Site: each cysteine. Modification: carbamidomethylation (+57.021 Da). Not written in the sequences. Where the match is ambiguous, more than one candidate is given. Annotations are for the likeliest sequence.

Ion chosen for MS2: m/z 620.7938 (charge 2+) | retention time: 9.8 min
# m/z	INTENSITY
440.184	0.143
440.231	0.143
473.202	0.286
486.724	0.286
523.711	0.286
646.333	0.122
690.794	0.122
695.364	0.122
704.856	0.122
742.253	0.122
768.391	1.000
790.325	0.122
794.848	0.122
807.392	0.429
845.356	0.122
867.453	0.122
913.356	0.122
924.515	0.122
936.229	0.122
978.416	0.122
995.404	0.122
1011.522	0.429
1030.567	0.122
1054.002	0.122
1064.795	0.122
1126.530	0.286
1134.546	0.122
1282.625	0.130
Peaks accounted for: 768.391: y(7) | 867.453: y(8) +V | 1011.522: y(10) +SG | 1126.530: y(11) +D | 473.202: b(5) | 790.325: b(8)-H2O
Candidates, best first:
* NDSGVFSTSAQK, probable
Modified residues: none | Calculated monoisotopic mass: 1239.5731 Da | Precursor mass error: -0.1 ppm | Cleavages seen: 4 of 11 | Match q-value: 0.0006 | Measured neutral mass: 1239.573 Da

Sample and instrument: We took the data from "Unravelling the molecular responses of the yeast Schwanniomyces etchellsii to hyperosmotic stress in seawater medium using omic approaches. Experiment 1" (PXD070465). The sample: organism: Schwanniomyces etchellsii; strain: CECT 11406; material: yeast cells. Digestion of the proteins employed trypsin. Source instrument: TripleTOF 6600+.